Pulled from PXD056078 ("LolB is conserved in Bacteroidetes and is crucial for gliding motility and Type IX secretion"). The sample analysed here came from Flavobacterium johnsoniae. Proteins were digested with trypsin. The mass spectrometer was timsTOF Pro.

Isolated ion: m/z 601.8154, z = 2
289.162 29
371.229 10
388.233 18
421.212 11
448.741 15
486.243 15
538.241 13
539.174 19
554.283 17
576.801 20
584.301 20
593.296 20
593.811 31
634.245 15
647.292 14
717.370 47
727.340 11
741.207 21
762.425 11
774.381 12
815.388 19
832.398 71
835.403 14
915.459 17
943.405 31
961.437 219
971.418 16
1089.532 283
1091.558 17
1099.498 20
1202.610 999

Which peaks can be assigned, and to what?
{"p": 1202.610, "y9": 1089.532, "y8": 961.437, "y7": 832.398, "y6": 717.370, "y2": 289.162, "p-NH3++": 593.296, "b7": 815.388, "y3": 388.233, "b3": 371.229}

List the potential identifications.
IKEDNSQVNR (confidence 99%)

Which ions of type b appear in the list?
b3 and b7.